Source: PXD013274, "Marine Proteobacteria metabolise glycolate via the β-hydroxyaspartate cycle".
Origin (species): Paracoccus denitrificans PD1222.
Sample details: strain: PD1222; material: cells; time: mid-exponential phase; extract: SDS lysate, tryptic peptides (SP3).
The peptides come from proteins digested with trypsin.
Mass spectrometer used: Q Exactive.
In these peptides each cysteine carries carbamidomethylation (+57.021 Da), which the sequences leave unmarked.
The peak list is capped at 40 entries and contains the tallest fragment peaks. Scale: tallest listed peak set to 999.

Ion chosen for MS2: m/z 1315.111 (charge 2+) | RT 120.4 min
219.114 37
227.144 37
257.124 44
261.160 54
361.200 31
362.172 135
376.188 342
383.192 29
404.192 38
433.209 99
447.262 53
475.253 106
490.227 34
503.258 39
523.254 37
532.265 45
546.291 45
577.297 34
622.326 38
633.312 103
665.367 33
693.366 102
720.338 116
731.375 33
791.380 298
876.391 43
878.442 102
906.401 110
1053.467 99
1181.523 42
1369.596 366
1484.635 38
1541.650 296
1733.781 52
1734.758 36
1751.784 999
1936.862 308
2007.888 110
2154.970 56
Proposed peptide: LFDVFAGQPLGDGMQFDASTGNWR, probability 99%
Mods: none | Calculated mass: 2628.2067 Da | Intensity explained: 94% | Bonds covered: 18 of 23 | Protein match: Tol-Pal system protein TolB (tolB, A1AZV4) | Organism: Paracoccus denitrificans | Neutral mass: 2628.207 Da | Order not shown by the fragments: L1-F2, G7-Q8, P9-L10, G13-M14, W23-R24
What each peak is: 1751.78 y16; 1369.60 y12; 376.19 b3; 1936.86 y18; 791.38 y7; 1541.65 y14; 362.17 internal-FDV; 720.34 y6; 906.40 y8; 2007.89 y19; 475.25 b4; 633.31 y5; 878.44 b8; 693.37 b6; 1053.47 y9; 433.21 internal-DVFA; 2154.97 b21; 261.16 b2; 447.26 a4; 1733.78 y16-H2O; 532.27 y4; 257.12 internal-AGQ; 876.39 y16^2; 1181.52 y10; 622.33 b5; 404.19 internal-FAGQ; 1484.64 y13; 219.11 internal-FA; 1734.76 y16-NH3; 665.37 a6; 361.20 y2; 383.19 internal-PLGD